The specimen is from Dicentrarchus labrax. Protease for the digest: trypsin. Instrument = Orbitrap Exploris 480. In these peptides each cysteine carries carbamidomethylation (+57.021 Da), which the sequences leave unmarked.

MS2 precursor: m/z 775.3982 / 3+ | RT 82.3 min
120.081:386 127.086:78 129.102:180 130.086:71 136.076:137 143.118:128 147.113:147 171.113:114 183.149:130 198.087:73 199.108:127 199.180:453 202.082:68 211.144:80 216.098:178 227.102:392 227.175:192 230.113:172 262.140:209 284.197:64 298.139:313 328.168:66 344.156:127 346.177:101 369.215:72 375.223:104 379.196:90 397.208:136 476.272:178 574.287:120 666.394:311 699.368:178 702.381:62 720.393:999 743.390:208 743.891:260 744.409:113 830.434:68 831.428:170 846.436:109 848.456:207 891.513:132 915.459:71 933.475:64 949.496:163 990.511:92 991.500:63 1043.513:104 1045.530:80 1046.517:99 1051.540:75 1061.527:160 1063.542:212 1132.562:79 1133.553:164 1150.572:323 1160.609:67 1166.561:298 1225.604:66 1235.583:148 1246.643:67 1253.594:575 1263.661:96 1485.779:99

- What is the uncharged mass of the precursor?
  Taking the proton mass 1.00728 off the m/z and then multiplying by 3 gives 2323.173 Da.

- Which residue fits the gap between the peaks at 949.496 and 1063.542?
  The residue matching the gap of 114.046 is asparagine (N), residue mass 114.043.

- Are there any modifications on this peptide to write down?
  The answer is no.

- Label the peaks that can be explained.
  120.08 = imm(F), 129.10 = y1-18, 130.09 = y1-17, 143.12 = int(LG-28), 147.11 = y1, 171.11 = int(LG), 198.09 = int(SQ-18), 199.18 = a2, 202.08 = int(SN), 216.10 = int(SQ), 227.18 = b2, 230.11 = int(TQ), 262.14 = y2, 284.20 = b3, 328.17 = int(PFT-18), 344.16 = int(NTQ), 346.18 = int(PFT), 375.22 = y3, 476.27 = y4, 574.29 = int(PFTID), 699.37 = b7, 702.38 = y6-18, 720.39 = y6, 830.43 = y7-18, 831.43 = y7-17, 846.44 = b8, 848.46 = y7, 915.46 = b9-18, 933.48 = b9, 949.50 = y8, 1043.51 = b10-18, 1045.53 = y9-18, 1046.52 = y9-17, 1061.53 = b10, 1063.54 = y9, 1132.56 = y10-18, 1133.55 = y10-17, 1150.57 = y10, 1246.64 = y11-17, 1263.66 = y11

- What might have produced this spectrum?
  LLGSQAEFSQLSNTQPFTIDK - 0.99

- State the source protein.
  Angiotensinogen (agt, A0A8C4E112), residues 384 to 404.

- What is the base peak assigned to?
  The signal at m/z 720.393 corresponds to y6, namely the last 6 residues (PFTIDK), charge 1+.

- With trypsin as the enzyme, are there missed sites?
  None were missed.